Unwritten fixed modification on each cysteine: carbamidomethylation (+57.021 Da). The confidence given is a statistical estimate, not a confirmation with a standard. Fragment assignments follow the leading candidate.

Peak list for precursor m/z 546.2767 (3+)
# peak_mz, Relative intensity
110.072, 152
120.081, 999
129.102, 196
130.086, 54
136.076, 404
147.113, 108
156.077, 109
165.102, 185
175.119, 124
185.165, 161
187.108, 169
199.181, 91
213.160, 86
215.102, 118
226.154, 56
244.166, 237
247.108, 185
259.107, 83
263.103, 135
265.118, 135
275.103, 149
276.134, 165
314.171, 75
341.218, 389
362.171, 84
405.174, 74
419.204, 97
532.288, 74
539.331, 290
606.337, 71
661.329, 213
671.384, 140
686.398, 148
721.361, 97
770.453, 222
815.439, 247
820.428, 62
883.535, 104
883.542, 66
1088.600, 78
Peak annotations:
147.113  y1 +K
244.166  y2 +P
341.218  y3 +P
419.204  b3 +RFD
532.288  b4 +L
661.329  b5 +E
129.102  y1-H2O
130.086  y1-NH3
226.154  y2-H2O
120.081  Imm-F
136.076  Imm-Y
Best candidate: RFDLEMQNYVPPK
Probability correct: 99%
Next best: none
Chemical formula: C74H113N19O21S | Mass error: +0.2 ppm | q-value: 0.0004 | Neutral mass: 1635.808 Da | Residues whose order the peaks leave open: R1-D3, M6-V10

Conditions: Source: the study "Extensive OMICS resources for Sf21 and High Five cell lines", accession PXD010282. The study's record names Spodoptera frugiperda and Trichoplusia ni. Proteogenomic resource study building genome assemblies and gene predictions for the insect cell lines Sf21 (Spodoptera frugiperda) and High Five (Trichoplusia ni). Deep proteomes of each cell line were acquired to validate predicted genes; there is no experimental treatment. Sample conditions: strain: Sf21; material: cells; extract: tryptic peptides, high pH reversed-phase prefractionated; method: MaxQuant Andromeda peak list, HCD FTMS. enzyme=trypsin. Fragments with a clear isotope pattern were recalculated as singly charged ions.